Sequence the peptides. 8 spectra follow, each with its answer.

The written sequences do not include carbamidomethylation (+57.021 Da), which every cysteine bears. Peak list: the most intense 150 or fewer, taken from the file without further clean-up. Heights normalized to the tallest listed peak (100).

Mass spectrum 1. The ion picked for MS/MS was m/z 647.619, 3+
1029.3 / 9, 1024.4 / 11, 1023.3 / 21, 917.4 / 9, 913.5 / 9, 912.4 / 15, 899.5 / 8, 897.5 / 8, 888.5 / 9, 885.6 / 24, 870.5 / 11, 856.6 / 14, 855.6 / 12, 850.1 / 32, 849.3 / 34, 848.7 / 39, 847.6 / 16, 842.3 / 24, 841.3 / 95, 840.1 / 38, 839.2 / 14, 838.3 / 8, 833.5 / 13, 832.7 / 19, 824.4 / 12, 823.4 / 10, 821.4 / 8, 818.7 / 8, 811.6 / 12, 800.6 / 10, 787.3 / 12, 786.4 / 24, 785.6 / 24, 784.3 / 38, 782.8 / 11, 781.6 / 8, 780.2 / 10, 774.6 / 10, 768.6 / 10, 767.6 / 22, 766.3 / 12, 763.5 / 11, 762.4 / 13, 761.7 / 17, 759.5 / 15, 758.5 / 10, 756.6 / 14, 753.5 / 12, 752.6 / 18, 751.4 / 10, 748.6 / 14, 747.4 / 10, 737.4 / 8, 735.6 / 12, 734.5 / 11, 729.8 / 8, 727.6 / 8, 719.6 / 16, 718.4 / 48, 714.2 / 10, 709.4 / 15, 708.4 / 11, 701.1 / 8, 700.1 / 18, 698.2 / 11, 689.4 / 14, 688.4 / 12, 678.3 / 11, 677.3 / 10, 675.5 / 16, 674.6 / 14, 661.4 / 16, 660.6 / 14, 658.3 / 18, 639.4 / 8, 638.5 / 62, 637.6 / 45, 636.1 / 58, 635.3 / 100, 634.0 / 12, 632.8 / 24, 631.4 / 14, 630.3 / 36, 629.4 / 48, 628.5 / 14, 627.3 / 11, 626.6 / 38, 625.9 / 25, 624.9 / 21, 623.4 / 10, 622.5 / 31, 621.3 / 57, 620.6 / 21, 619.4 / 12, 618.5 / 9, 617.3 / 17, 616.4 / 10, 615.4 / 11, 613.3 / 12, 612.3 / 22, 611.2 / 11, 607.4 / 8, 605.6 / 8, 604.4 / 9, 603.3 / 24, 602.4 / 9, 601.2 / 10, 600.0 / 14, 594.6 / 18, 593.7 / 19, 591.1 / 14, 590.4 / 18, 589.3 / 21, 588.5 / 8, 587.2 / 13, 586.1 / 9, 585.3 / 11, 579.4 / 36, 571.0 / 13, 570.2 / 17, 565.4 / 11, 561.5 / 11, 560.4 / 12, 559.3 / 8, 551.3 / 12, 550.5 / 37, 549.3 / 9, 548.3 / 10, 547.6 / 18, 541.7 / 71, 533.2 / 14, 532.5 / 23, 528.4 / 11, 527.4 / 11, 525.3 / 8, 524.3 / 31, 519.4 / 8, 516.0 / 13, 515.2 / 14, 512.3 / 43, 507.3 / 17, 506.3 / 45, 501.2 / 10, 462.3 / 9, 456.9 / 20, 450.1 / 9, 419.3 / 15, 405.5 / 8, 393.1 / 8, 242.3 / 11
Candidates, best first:
* YHTEFSYTAGYDSPFR: near certain
Fragment matches:
ion	m/z
y7	841.3
y5	621.3
b12(2+)	718.4
y4	506.3
y6	784.3
b9(2+)	550.5
b10(2+)	579.4
y5 13C	622.5
y7 13C	842.3
y8(2+)	456.9
y3	419.3
y8	912.4
b5	678.3
b8	1029.3
y8 13C	913.5

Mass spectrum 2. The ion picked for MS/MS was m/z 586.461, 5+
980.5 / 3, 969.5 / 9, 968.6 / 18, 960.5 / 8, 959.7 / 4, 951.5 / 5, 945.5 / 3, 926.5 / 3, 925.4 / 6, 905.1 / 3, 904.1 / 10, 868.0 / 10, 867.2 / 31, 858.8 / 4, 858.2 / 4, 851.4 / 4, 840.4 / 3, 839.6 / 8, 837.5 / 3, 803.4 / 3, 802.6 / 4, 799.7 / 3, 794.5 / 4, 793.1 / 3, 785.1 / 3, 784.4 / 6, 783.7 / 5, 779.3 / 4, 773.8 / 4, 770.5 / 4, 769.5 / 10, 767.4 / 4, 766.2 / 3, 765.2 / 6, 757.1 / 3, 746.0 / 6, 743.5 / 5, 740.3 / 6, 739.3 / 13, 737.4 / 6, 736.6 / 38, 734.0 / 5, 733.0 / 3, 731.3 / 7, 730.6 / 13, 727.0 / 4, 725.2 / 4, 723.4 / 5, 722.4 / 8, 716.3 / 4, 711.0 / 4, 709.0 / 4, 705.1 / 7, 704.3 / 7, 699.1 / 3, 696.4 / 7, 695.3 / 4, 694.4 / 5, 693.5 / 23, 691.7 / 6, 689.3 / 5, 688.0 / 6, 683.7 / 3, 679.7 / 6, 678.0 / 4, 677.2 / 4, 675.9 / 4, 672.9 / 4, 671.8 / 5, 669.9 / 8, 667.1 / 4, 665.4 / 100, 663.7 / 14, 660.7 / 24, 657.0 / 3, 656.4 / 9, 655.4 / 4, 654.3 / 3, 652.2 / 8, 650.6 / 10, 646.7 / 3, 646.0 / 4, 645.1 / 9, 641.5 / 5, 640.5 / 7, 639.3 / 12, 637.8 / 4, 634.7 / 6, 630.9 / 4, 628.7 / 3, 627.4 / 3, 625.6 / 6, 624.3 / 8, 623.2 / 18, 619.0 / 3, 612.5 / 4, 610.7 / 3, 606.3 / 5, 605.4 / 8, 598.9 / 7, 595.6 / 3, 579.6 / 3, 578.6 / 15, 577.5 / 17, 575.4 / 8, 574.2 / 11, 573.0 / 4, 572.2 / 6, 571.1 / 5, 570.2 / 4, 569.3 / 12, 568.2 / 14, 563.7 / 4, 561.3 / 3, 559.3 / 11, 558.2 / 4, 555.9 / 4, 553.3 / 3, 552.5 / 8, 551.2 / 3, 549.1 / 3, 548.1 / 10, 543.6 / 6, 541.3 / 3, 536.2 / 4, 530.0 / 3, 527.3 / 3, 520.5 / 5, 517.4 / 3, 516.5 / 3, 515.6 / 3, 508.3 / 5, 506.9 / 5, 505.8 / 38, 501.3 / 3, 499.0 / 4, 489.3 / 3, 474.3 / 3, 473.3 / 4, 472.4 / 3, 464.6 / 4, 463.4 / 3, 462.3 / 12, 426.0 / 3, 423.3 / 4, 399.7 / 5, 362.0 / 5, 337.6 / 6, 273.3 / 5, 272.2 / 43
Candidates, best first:
* FCDSLVEEMEHLNQWSGGRHEDPR: near certain
Fragment matches:
ion	m/z
y2	272.2
y9(2+)	505.8
y18(3+)	736.6
b14(2+)	867.2
y17(3+)	693.5
b5	623.2
y8(2+)	462.3
y16(3+)	650.6
y19(3+)	769.5
b6	722.4
b5 13C	624.3
b7	851.4
b8	980.5

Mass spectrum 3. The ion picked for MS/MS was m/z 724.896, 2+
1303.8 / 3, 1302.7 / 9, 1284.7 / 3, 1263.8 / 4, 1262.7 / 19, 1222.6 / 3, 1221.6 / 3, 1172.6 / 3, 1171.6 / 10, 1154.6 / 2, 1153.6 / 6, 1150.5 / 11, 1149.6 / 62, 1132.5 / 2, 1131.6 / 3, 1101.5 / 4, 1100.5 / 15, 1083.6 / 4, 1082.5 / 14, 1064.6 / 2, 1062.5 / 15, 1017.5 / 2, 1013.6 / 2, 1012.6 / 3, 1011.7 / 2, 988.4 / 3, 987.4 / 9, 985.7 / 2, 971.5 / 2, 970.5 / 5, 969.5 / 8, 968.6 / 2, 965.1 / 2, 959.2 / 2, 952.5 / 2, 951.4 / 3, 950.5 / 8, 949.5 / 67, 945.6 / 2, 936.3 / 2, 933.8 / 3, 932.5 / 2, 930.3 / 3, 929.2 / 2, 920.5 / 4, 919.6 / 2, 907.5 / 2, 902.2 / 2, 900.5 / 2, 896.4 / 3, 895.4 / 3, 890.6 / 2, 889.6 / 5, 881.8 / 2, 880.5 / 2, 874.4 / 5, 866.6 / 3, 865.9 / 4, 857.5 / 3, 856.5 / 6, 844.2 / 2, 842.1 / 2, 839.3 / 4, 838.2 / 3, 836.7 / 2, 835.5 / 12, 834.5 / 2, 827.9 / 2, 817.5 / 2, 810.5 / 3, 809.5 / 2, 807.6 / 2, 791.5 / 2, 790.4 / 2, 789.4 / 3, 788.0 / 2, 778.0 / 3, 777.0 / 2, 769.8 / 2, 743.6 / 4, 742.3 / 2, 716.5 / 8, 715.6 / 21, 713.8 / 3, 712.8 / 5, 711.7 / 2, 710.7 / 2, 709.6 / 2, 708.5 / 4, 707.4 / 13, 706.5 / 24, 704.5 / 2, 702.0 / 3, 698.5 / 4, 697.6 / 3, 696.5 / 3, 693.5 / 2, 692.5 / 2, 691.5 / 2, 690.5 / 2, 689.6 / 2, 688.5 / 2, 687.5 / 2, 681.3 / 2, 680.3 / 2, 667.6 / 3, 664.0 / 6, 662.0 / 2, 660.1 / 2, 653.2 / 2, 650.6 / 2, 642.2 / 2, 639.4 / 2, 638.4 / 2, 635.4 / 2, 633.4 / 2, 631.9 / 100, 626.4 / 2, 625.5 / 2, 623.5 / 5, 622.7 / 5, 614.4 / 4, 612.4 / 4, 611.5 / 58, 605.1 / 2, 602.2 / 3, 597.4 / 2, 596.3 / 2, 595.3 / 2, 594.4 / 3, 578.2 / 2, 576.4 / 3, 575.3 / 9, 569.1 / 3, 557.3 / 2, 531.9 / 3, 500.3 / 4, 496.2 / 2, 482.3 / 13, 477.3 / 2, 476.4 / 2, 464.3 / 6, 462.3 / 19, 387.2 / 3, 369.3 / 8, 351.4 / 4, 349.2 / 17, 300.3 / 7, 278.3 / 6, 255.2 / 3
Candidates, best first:
* SVISINEMLLAMK: near certain
Fragment matches:
ion	m/z
y11(2+)	631.9
y8	949.5
y10	1149.6
y6	706.5
y4	462.3
y11	1262.7
y3	349.2
y9	1062.5
b10	1100.5
b10-H2O	1082.5
y6 13C	707.4
b5-H2O	482.3
y7	835.5
y10 13C	1150.5
b11	1171.6
y5	575.3
b12	1302.7
b9	987.4
y8 13C	950.5
b9-H2O	969.5
b4-H2O	369.3
b3	300.3
y2	278.3
b11-H2O	1153.6
b8	874.4
b6	614.4
b5	500.3
y11 13C	1263.8
b10 13C	1101.5
b12-H2O	1284.7
y5 13C	576.4
b4	387.2
b11 13C	1172.6
y10-H2O	1131.6
b12 13C	1303.8
b9 13C	988.4
b6-H2O	596.3

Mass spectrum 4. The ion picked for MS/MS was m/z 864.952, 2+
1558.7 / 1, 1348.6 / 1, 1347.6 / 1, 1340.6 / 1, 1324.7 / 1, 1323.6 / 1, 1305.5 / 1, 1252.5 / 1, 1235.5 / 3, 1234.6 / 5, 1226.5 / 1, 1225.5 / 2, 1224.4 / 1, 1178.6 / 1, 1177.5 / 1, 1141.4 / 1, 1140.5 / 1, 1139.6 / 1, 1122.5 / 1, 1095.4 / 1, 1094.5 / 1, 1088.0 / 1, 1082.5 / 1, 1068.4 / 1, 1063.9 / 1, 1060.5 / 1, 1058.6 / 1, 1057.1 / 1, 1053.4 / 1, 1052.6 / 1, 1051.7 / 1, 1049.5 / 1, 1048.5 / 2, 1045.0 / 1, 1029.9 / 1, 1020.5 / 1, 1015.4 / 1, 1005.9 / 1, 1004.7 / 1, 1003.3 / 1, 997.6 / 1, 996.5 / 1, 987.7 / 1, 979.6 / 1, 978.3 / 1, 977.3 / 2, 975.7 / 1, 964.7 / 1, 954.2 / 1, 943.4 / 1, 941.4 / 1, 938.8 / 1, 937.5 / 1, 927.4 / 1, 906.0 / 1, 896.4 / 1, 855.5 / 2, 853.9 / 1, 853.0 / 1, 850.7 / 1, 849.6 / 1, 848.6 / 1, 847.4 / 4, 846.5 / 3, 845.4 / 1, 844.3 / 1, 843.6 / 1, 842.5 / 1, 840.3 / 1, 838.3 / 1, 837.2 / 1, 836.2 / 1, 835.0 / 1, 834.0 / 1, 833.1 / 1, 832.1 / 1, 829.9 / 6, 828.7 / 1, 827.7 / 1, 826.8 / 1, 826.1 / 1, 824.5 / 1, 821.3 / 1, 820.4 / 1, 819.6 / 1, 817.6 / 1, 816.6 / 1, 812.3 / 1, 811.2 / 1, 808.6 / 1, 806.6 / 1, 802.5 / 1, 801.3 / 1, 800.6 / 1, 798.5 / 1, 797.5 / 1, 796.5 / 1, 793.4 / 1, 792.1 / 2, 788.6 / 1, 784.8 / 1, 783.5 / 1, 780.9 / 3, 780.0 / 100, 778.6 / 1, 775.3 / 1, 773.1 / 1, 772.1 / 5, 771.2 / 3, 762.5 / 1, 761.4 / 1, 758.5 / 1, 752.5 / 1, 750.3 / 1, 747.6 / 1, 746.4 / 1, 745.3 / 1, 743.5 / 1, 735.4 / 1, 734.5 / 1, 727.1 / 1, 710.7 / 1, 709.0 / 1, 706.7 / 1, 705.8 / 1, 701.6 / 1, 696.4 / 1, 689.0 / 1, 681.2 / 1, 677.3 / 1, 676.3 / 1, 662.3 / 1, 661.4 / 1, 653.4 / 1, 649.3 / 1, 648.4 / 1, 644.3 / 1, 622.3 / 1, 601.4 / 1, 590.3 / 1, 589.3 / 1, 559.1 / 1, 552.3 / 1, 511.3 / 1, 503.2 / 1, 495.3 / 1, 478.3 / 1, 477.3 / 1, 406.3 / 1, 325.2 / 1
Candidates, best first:
* AVPNIGEANAMALATASK: very likely
Fragment matches:
ion	m/z
y16(2+)	780.0
y17(2+)	829.9
y9-NH3	846.5
y11	1048.5
y11 13C	1049.5

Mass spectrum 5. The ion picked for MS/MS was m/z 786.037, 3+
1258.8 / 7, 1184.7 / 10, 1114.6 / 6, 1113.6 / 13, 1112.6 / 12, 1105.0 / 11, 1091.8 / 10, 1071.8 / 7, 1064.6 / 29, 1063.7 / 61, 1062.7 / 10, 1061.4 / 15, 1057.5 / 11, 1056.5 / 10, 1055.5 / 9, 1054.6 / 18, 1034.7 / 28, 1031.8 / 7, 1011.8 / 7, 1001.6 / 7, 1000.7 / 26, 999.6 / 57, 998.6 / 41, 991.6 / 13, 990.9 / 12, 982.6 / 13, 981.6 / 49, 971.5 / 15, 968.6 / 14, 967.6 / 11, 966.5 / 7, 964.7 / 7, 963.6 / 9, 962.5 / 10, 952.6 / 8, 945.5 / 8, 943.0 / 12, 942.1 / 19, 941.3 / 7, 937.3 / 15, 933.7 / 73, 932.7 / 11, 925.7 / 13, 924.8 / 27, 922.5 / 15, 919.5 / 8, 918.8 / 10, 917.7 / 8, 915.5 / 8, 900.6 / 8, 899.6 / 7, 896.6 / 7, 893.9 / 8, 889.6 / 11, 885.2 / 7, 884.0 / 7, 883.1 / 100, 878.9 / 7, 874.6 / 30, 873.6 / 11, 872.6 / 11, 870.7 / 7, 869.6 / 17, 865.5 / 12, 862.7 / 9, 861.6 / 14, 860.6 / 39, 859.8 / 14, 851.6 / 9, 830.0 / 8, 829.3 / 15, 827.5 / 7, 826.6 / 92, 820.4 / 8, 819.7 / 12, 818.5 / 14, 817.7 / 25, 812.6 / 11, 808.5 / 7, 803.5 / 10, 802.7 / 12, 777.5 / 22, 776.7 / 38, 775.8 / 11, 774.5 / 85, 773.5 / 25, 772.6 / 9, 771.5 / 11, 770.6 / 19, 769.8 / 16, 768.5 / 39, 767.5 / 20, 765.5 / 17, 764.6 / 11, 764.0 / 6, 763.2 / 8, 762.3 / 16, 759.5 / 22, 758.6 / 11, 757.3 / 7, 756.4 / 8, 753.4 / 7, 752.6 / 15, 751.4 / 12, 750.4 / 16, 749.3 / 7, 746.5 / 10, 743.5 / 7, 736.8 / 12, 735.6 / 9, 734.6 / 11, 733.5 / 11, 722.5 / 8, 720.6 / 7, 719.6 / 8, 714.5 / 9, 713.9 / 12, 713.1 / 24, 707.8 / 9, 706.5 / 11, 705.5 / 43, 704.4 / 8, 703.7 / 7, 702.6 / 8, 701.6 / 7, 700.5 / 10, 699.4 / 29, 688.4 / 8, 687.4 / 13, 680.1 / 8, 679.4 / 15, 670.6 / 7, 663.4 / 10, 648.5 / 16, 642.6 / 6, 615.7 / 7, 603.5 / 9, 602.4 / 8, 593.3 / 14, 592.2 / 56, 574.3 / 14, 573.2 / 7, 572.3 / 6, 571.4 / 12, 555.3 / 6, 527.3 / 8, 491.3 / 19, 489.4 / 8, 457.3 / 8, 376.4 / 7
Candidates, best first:
* HPAAVTACNMELENLITDSNR: near certain
Fragment matches:
ion	m/z
b16(2+)	883.1
b15(2+)	826.6
b17(2+)	933.7
y5	592.2
y6	705.5
b19(2+)	1034.7
y4	491.3
b12(2+) or b7	648.5
b9	922.5
y9 or y19(2+)	1061.4
y5 13C	593.3
b18(2+) or y17(2+)	990.9
y6 13C	706.5
b20(2+)	1091.8
b10(2+)	527.3
y3	376.4
b8	808.5

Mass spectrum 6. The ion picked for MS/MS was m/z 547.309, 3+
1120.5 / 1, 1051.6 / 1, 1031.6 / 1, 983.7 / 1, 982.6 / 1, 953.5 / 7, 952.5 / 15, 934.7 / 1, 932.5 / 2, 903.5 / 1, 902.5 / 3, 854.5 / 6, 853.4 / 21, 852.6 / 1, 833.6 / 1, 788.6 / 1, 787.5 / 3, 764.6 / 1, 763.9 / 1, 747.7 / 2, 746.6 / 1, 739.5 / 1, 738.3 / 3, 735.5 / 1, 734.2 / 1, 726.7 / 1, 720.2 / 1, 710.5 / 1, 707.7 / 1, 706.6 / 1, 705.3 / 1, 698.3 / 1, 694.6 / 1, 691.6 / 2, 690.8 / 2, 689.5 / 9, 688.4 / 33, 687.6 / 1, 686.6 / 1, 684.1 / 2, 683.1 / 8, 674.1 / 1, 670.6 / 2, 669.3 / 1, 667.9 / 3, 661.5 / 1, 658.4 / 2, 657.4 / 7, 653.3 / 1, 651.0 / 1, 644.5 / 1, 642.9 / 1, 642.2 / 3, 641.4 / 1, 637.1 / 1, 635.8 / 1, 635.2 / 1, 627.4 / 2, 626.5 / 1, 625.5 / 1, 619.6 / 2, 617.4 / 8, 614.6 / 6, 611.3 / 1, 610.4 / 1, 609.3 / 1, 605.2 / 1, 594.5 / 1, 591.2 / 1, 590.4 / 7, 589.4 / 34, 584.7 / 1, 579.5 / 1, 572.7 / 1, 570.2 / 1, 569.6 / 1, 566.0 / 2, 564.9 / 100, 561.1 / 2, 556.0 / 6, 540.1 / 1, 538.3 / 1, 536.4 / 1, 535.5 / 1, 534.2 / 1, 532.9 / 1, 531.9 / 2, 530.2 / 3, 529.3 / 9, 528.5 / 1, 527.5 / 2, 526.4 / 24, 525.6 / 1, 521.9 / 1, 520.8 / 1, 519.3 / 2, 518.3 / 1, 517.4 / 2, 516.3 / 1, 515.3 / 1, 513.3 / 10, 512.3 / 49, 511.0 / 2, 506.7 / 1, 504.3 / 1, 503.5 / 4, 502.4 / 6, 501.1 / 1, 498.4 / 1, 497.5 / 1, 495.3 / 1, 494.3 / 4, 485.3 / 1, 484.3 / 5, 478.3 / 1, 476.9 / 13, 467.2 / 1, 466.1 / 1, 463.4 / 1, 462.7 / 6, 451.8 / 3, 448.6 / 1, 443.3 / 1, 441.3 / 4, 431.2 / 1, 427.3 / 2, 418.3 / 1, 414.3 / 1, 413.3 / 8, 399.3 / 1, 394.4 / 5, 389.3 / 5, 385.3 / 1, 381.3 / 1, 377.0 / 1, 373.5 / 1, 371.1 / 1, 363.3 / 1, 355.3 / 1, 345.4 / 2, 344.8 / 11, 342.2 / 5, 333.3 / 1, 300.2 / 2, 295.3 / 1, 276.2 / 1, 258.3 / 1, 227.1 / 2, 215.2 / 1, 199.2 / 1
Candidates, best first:
* LGELVPEDVVSLLEK: near certain
Fragment matches:
ion	m/z
y10(2+)	564.9
b5	512.3
y5	589.4
y6	688.4
b10(2+)	526.4
b8	853.4
b9	952.5
b9(2+)	476.9
y6(2+)	344.8
b5 13C	513.3
y6 13C	689.5
b4	413.3
b13(2+)	683.1
b12-H2O(2+)	617.4
y5 13C	590.4
b9 13C	953.5
b8 13C	854.5
y11(2+)	614.6
y4	502.4
y7(2+)	394.4
y3	389.3
b5-H2O	494.3
y8	902.5
y8(2+)	451.8
y7	787.5
b10-H2O(2+)	517.4
b8(2+)	427.3
b4 13C	414.3
b5-H2O 13C	495.3
y7 13C	788.6
y8 13C	903.5

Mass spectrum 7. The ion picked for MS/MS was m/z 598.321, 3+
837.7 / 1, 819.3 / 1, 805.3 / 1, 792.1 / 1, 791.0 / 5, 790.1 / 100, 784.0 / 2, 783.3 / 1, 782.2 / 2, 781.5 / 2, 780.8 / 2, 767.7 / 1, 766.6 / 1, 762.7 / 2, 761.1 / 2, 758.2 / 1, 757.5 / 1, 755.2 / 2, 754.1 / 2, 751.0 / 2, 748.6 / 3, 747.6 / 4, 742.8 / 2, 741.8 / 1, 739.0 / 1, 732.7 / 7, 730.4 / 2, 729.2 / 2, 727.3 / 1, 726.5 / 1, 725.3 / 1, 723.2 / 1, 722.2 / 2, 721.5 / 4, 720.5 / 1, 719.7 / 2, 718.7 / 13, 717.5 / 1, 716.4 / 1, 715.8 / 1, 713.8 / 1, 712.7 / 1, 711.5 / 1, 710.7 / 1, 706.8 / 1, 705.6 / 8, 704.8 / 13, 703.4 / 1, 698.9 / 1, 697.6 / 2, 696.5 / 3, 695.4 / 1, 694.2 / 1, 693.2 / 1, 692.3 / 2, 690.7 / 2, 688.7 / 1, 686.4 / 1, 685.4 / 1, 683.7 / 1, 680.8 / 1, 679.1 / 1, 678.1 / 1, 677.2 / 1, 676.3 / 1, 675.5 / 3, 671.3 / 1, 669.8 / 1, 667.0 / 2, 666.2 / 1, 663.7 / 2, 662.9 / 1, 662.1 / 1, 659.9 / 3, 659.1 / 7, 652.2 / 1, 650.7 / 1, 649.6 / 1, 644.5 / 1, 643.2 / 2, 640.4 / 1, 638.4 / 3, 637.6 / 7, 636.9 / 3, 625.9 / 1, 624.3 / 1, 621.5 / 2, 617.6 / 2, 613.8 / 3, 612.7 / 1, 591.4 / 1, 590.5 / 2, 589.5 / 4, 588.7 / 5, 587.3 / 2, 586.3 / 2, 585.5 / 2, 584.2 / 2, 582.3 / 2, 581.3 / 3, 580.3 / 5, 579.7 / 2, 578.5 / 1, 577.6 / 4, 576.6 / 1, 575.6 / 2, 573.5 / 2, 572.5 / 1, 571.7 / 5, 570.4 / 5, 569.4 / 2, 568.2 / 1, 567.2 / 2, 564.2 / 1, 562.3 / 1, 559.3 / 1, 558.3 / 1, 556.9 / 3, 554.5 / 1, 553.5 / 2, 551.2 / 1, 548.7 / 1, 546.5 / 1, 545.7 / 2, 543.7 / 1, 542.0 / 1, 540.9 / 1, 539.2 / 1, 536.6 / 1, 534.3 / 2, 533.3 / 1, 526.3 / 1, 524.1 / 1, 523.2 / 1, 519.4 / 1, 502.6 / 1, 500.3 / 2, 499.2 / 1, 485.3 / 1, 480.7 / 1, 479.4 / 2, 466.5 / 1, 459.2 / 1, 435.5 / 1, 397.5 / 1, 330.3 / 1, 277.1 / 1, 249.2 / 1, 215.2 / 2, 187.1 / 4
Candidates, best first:
* TIDFILSALSHGYLDK: very likely
Fragment matches:
ion	m/z
y14(2+)	790.1
y12(2+)	659.1
a2	187.1
b2	215.2

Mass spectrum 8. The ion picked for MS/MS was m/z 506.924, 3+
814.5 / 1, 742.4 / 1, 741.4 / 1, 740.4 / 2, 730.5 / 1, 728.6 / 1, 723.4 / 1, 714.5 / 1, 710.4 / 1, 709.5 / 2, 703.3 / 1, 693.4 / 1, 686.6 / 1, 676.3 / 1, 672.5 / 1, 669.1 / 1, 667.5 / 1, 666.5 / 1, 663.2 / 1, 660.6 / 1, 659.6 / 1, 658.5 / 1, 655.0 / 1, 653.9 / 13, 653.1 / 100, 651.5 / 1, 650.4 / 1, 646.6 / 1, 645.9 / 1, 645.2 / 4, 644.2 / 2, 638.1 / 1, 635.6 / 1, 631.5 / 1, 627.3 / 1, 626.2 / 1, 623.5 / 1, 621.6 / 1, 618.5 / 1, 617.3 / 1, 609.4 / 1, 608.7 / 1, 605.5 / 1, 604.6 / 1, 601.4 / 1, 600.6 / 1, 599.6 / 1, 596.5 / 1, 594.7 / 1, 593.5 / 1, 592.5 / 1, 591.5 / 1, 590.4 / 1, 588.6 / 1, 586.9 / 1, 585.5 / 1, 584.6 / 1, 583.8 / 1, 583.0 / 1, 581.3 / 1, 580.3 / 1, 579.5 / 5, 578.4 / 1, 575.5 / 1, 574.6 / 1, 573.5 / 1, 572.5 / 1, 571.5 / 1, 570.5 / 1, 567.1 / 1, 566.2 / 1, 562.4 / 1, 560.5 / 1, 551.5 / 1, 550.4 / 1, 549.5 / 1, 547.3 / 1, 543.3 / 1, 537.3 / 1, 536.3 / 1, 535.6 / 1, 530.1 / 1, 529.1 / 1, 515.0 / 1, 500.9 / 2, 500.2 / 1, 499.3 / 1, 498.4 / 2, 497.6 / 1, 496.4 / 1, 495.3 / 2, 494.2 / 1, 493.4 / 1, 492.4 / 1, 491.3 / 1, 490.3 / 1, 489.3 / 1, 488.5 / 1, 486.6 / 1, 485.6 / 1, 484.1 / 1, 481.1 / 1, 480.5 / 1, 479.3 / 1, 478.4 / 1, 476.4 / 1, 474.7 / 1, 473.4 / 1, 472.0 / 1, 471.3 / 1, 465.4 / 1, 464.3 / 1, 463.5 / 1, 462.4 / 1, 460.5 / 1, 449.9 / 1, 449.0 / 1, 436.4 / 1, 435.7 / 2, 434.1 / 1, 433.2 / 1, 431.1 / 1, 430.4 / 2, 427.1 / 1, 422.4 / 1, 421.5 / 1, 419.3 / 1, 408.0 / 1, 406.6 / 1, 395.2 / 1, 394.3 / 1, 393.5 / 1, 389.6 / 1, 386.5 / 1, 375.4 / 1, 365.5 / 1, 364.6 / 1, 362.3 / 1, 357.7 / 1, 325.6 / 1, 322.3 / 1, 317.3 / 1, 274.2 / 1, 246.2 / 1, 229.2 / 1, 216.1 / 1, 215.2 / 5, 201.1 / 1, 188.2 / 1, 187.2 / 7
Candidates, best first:
* TLFESYKNDVFR: very likely
Fragment matches:
ion	m/z
y10(2+)	653.1
a2	187.2
b2	215.2
y9(2+)	579.5
y11(2+)	709.5

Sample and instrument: Taxonomy: Magallana gigas. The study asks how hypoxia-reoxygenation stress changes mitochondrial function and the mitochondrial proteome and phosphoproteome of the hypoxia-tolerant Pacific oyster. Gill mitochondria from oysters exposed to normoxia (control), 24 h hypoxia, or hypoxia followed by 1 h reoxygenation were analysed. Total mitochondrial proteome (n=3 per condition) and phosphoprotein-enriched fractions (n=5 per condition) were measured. Proteins were subjected to digestion with trypsin. Fragment masses are of low resolution, good to about 0.5 m/z.